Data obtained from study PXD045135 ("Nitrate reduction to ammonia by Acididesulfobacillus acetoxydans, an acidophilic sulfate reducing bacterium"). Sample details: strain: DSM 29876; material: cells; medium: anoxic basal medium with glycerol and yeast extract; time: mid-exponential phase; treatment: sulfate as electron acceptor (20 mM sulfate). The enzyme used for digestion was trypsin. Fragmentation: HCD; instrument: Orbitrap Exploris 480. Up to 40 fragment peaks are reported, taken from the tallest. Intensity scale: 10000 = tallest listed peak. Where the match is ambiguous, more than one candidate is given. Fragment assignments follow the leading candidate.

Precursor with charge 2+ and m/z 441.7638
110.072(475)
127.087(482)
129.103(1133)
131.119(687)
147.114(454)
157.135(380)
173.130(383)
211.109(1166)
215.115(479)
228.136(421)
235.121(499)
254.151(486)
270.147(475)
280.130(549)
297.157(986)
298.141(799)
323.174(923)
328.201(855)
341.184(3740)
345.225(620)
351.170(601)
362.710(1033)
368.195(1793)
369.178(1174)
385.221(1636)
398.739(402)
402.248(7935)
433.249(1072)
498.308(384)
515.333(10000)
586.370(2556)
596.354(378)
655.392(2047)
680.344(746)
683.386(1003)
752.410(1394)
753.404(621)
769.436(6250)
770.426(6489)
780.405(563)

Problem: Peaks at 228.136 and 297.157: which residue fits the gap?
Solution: A residue mass of 69.021, that of serine (S) with dehydration, matches the observed gap of 69.021.

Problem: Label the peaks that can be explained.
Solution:
345.23  y3+ +LRG
402.25  y4+ +G
515.33  y5+ +L
586.37  y6+ +A
655.39  y7+ +S(-18.01)
328.20  y7++
769.44  y8+ +N
385.22  y8++
228.14  b2+ +IN
297.16  b3+ +S(-18.01)
368.20  b4+ +A
215.12  y2-NH3+
498.31  y5-NH3+
752.41  y8-NH3+
211.11  b2-NH3+
280.13  b3-NH3+
351.17  b4-NH3+
433.25  parent-NH3++
254.15  internal S(-18.01)AL

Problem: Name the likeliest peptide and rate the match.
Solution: {"INS(-18.01)ALGLRG": "90%"}